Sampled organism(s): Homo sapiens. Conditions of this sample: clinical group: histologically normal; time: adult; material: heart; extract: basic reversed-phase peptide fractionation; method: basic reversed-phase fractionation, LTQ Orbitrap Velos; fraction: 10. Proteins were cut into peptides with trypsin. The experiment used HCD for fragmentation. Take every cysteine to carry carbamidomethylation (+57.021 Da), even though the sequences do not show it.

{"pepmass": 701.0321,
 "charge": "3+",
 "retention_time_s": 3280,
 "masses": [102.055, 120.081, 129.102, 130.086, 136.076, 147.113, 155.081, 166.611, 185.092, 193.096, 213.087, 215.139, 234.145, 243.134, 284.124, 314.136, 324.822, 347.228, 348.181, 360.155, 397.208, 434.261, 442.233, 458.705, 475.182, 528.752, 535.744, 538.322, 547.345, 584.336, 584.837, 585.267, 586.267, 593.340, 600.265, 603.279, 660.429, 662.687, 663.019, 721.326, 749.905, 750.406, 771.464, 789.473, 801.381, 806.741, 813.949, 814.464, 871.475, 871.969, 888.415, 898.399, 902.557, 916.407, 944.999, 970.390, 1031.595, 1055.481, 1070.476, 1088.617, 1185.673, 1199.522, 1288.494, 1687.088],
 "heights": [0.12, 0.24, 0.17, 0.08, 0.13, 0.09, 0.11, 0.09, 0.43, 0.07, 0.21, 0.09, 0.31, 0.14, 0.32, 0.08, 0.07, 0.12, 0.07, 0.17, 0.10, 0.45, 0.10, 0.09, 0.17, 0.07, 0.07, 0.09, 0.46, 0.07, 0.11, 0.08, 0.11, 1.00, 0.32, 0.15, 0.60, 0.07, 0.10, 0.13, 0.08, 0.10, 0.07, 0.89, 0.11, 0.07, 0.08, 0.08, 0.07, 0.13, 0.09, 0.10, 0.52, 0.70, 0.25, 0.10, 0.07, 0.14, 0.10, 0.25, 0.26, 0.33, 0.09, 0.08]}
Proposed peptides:
* DPFDKPSQ[Deamidated]PGELEILSISK | 0.99
Modified residues: deamidation on Q8; Formula: C94H149N21O33; Monoisotopic mass: 2100.0627 Da; Precursor error: +5.6 ppm; Intensity explained: 87%
Annotation:
147.113 → y1+
234.145 → y2+
347.228 → y3+
434.261 → y4+
547.345 → y5+
660.429 → y6+
789.473 → y7+
902.557 → y8+
1031.595 → y9+
1088.617 → y10+
1185.673 → y11+
593.340 → y11++
749.905 → y14++
813.949 → y15++
944.999 → y17++
662.687 → y18+++
213.087 → b2+
360.155 → b3+
475.182 → b4+
603.279 → b5+
916.407 → b8+
458.705 → b8++
1070.476 → b10+
535.744 → b10++
1199.522 → b11+
600.265 → b11++
721.326 → b13++
129.102 → y1-H2O+
130.086 → y1-NH3+
771.464 → y7-H2O+
584.336 → y11-H2O++
585.267 → b5-H2O+
898.399 → b8-H2O+
185.092 → a2+
888.415 → a8+
155.081 → int(PG)
215.139 → int(EL-CO)
243.134 → int(EL)
284.124 → int(Q[Deamidated]PG)
314.136 → int(PSQ[Deamidated])
397.208 → int(PGEL)
442.233 → int(KPSQ[Deamidated])
102.055 → imm E
120.081 → imm F
584.837 → y11-H2O++ M+1
663.019 → y18+++ M+1
750.406 → y14++ M+1